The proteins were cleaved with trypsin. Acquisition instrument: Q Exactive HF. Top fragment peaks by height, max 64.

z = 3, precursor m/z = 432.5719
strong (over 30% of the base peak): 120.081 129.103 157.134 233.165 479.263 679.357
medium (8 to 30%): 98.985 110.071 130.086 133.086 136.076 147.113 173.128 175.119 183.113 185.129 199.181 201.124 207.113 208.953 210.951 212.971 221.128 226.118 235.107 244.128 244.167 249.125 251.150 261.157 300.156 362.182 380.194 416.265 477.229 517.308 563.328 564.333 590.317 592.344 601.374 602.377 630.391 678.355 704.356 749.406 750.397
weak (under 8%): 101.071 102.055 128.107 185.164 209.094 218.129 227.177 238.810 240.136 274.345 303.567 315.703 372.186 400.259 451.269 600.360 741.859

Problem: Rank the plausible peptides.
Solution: HLEVLNLSENK (0.99)

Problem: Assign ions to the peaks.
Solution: 129.103 y1-H2O, 479.263 b4, 261.157 y2, 110.071 Imm-H, 147.113 y1, 477.229 y4, 251.150 b2, 380.194 b3, 130.086 y1-NH3, 362.182 b3-H2O, 592.344 b5, 704.356 y6, 244.128 y2-NH3, 590.317 y5, 102.055 Imm-E, 372.186 y3-H2O, 451.269 a4, 240.136 b4²⁺

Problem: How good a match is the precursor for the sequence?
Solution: The m/z should be 432.5700 in theory, so the error is +4.4 ppm.